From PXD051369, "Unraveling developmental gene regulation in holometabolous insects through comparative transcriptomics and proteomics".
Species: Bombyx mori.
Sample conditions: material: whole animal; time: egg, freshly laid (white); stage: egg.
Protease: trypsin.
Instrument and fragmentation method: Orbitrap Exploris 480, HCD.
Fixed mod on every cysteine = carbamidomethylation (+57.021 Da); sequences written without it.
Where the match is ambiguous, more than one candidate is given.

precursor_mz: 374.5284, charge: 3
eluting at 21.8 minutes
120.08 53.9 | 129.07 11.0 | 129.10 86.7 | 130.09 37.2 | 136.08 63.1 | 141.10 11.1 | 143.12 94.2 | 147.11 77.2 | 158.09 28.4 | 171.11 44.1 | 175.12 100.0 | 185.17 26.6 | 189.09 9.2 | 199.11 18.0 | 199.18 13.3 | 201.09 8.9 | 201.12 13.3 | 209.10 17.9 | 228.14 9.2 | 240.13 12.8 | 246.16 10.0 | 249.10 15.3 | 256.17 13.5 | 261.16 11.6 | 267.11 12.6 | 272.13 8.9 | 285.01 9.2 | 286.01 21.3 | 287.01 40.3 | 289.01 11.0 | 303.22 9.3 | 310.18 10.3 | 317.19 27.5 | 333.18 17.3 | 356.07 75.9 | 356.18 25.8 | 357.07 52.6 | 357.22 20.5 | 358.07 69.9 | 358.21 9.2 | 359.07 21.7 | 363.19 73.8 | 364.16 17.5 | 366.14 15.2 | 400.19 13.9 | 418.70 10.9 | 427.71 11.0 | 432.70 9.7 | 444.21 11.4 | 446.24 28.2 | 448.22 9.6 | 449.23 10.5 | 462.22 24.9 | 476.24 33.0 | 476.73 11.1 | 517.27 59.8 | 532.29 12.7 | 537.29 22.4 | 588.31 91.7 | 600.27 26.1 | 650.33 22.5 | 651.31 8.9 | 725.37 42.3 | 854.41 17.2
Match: VAPEHAAEAAR [99%]
Mods: none
Precursor error: +0.8 ppm
Intensity explained: 38%
Bonds covered: 9 of 10
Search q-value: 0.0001
Neutral mass: 1120.563 Da
Residues whose order the peaks leave open: V1-A2
Labelled peaks: 175.12 [y1], 246.16 [y2], 317.19 [y3], 446.24 [y4], 517.27 [y5], 588.31 [y6], 725.37 [y7], 363.19 [y7++], 854.41 [y8], 427.71 [y8++], 476.24 [y9++], 171.11 [b2], 158.09 [y1-NH3], 418.70 [y8-H2O++], 143.12 [a2], 364.16 [internal PEH]